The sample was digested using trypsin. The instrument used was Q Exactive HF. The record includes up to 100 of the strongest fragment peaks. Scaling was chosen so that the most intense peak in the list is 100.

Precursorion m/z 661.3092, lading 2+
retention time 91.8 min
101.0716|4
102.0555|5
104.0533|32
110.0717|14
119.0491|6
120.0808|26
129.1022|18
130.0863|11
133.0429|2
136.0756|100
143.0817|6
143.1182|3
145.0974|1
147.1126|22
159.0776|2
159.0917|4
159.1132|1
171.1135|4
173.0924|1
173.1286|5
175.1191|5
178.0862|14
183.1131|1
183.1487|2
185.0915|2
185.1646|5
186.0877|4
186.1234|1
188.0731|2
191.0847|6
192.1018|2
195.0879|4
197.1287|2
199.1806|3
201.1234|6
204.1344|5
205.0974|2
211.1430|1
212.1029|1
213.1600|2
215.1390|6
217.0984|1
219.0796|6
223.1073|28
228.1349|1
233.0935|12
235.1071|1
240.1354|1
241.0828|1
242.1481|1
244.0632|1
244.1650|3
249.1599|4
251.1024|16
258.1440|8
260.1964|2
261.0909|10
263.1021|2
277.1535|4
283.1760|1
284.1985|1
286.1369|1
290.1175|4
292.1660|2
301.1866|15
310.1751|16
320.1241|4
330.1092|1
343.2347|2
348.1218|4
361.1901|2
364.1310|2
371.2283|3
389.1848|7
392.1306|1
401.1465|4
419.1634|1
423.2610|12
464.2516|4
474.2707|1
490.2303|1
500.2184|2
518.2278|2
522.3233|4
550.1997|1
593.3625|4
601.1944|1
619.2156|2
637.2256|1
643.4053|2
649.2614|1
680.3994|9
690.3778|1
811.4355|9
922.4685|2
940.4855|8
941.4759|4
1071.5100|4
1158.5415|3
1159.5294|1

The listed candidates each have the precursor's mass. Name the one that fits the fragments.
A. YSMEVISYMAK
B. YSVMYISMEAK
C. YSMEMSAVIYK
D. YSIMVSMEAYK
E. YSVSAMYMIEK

Option C. Matched fragment ions of the b and y series: 6 for A, 4 for B, 11 for C, 5 for D and 4 for E.

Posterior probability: 0.99
Fragment annotation:
136.0756	Y immonium
104.0533	M immonium
223.1073	a2
147.1126	y1
129.1022	y1-18
310.1751	y2
251.1024	b2
423.2610	y3
233.0935	b2-18
130.0863	y1-17
261.0909	internal-ME
811.4355	y7
680.3994	y6
258.1440	internal-SAV
940.4855	y8
389.1848	internal-MSAV
219.0796	internal-SM
191.0847	internal-SM-28
102.0555	E immonium
185.1646	internal-VI-28
593.3625	y5
1071.5100	y9
348.1218	internal-SME
522.3233	y4
290.1175	internal-MSA
171.1135	internal-AV
249.1599	internal-IY-28
277.1535	internal-IY
143.1182	internal-AV-28
1158.5415	y10
371.2283	internal-SAVI
922.4685	y8-18
159.0776	internal-SA
213.1600	internal-VI
292.1660	y2-18
364.1310	b3-18
330.1092	internal-SME-18
392.1306	internal-MEM
284.1985	internal-AVI
240.1354	internal-SAV-18